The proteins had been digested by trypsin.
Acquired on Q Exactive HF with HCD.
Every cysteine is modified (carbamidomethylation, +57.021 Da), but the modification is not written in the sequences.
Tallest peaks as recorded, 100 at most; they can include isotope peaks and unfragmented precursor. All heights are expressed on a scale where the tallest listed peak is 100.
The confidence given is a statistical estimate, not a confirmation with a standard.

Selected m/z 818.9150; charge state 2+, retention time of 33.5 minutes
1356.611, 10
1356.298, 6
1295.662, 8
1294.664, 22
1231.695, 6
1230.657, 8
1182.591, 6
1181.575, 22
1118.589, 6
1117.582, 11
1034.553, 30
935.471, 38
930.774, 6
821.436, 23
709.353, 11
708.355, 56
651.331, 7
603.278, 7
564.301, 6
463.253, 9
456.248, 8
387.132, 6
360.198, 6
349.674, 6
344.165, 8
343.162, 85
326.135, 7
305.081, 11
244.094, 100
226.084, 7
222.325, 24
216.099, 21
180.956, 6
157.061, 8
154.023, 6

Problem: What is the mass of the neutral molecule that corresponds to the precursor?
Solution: 1635.815 Da; that is (m/z − 1.00728) times 2.

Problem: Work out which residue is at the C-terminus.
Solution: Residue: lysine (K).

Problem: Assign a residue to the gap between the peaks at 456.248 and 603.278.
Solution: The difference is 147.030, which corresponds to methionine (M) with oxidation, residue mass 147.035.

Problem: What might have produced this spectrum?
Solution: NEVIM(ox)VNIGSTSTGAK - near certain, 99%

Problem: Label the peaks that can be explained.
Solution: y5 = 463.253 | y6 +T = 564.301 | y7 +S = 651.331 | y8 +G = 708.355 | y9 +I = 821.436 | y10 +N = 935.471 | y11 +V = 1034.553 | y12 +M(ox) = 1181.575 | y13 +I = 1294.664 | b2 +NE = 244.094 | b3 +V = 343.162 | b4 +I = 456.248 | b5 +M(ox) = 603.278 | y12-CH4SO = 1117.582 | b2-H2O = 226.084 | b3-NH3 = 326.135 | a2 = 216.099 | int. VIM(ox) = 360.198 | b3 M+1 = 344.165 | y8 M+1 = 709.353 | y12-CH4SO M+1 = 1118.589 | y13 M+1 = 1295.662